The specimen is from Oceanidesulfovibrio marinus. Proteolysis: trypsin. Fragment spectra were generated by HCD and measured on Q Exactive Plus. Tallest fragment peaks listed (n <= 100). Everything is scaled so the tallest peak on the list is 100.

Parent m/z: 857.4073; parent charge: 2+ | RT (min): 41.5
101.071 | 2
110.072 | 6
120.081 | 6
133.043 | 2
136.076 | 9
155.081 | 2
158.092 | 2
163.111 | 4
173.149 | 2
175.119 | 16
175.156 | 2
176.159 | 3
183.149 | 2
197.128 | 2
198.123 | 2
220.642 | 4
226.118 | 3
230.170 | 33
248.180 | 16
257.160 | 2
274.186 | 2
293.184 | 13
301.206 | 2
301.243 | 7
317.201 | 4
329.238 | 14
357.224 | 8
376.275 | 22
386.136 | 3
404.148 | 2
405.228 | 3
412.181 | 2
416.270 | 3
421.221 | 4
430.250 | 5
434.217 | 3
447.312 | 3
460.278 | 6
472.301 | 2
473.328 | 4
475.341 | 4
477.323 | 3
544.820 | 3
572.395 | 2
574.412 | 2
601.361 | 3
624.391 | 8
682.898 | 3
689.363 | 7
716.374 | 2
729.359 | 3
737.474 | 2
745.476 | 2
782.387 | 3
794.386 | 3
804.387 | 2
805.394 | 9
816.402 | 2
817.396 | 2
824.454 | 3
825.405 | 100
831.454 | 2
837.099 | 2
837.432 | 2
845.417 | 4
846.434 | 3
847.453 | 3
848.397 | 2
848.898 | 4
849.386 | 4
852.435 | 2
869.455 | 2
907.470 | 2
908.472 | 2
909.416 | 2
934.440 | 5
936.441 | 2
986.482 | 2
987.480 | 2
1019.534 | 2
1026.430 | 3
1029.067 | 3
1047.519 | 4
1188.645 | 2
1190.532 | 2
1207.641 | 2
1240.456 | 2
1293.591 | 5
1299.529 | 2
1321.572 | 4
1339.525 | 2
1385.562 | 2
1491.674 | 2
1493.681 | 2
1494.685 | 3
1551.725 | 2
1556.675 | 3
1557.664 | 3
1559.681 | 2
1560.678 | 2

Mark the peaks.
| m/z | ion |
|---|---|
| 158.092 | y1-NH3 |
| 175.119 | y1 |
| 230.170 | tag ion |
| 257.160 | y2-NH3 |
| 274.186 | y2 |
| 301.243 | a1 |
| 329.238 | b1 |
| 357.224 | y3-CH4SO |
| 421.221 | y3 |
| 460.278 | b2 |
| 716.374 | y6-CH4SO |
| 805.394 | b5 |
| 825.405 | prec-CH4SO++ |
| 845.417 | y7-CH4SO |
| 848.397 | prec-H2O++ |
| 848.898 | prec-NH3++ |
| 909.416 | y7 |
| 934.440 | b6 |
| 1047.519 | b7 |
| 1190.532 | y10-CH4SO |
| 1293.591 | b9 |
| 1321.572 | y11-CH4SO |
| 1385.562 | y11 |

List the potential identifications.
1. [+229.1629]-VMTEDEIMDM[+15.9949]VR (high, 95%)

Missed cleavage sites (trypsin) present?
The peptide contains none.

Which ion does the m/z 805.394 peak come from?
It is b5 at m/z 805.394: the first 5 residues (VMTED), charge 1+.

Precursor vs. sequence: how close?
Error +0.8 ppm vs. calculated m/z 857.4066.

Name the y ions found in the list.
y1, y2, y3, y7 and y11.